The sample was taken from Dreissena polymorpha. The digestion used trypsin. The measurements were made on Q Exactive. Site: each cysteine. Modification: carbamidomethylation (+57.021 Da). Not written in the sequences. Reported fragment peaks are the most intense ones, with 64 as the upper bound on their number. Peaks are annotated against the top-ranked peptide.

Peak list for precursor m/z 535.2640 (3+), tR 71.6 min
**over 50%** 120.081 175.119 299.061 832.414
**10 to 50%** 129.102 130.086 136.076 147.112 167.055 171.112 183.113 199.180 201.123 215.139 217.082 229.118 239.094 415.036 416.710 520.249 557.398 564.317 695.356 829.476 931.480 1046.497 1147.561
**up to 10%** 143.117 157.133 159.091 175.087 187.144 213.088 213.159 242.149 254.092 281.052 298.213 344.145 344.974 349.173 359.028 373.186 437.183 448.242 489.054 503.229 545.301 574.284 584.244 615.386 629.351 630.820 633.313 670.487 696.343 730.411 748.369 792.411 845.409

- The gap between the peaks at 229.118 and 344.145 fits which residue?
  The match is aspartate (D): gap 115.027, residue mass 115.027.

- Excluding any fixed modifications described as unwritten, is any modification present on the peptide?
  Nope.

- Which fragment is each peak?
  175.12	y1
564.32	y4
695.36	y5
832.41	y6
416.71	y6(2+)
931.48	y7
1046.50	y8
1147.56	y9
574.28	y9(2+)
630.82	y10(2+)
229.12	b2
344.15	b3
201.12	a2
187.14	LT-CO internal
215.14	LT internal
217.08	TD internal
120.08	F immonium

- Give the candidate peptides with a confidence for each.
  - LDDLTDVHMEFLR (confident, 99%)

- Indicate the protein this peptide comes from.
  Uncharacterized protein (DPMN_114630, A0A9D4QSN6), residues 19 to 31.

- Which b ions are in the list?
  b2 and b3.

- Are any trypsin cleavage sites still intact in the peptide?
  The peptide contains none.